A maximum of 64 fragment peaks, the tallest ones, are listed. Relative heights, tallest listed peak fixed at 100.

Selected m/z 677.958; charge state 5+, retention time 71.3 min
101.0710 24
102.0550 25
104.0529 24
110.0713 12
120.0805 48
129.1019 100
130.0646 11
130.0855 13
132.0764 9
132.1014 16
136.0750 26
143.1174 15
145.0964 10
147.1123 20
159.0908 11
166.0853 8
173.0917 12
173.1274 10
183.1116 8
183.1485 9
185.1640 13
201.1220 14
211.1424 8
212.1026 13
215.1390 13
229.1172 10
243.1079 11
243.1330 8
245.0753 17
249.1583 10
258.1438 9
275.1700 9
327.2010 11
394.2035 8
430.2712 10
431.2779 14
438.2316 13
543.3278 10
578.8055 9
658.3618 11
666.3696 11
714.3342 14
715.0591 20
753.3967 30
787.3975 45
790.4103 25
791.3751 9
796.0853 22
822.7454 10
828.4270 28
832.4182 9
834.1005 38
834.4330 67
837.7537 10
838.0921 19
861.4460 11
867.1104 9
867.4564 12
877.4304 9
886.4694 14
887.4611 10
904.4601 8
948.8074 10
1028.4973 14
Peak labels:
imm(Q) 101.0710
imm(E) 102.0550
imm(M) 104.0529
imm(F) 120.0805
y1-H2O 129.1019
y1-NH3 130.0855
imm(Y) 136.0750
y1 147.1123
y2-NH3 258.1438
y2 275.1700
b7++ 394.2035
y3 438.2316
b5 543.3278
y9++ 578.8055
b6 658.3618
y5 714.3342
y17+++ 715.0591
y18+++ 753.3967
b7 787.3975
y19+++ 796.0853
y20+++ 834.1005
y20+++ iso1 834.4330
y21+++ 867.1104
b8 886.4694
y8 1028.4973
Possible identities:
1. MKGLIDEVNQDFTNRINKLKNSLFEYQK [90%]
Modified residues: none
Monoisotopic mass: 3384.7500 Da
Matched intensity: 57%
Cleavages seen: 13 of 27
From protein: Fibrinogen alpha chain (FGA, P02671)
Protein positions: 70-97
Protein's organism: Homo sapiens
Neutral mass: 3384.754 Da
Order not fixed by the main ion series: M1-I5, F12-L19, N21-L23, F24-E25

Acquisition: Sample organism: Homo sapiens. Proteins were proteolysed with trypsin. MS2 fragmentation method: HCD.